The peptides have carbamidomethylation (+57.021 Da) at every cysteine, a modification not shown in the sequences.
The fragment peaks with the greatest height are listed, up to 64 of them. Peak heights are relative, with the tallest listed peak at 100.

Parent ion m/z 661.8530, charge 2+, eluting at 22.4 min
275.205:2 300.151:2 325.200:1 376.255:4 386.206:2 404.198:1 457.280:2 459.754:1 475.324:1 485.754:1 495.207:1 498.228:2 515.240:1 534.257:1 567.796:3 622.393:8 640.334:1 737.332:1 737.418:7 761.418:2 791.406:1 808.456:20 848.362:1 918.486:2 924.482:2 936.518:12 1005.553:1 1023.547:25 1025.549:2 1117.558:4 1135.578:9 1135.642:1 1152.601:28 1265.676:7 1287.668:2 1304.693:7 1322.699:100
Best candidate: GLESQADFVTKK (prob. 0.99)
Mass error: +2.8 ppm
Share of listed intensity explained: 85%
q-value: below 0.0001
Organism: Flavobacterium johnsoniae
Observed mass: 1321.691 Da
Order taken from the database: none
Peak identities:
275.21: y2
376.26: y3
475.32: y4
622.39: y5
737.42: y6
808.46: y7
936.52: y8
1023.55: y9
1152.60: y10
1265.68: y11
300.15: b3
515.24: b5
459.75: y8-H2O^2+
1135.58: y10-NH3
567.80: y10-H2O^2+
1322.70: precursor

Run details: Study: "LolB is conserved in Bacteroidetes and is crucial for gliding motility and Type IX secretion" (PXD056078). Material from Flavobacterium johnsoniae was analysed. The proteins were cleaved with trypsin. The instrument used was timsTOF Pro.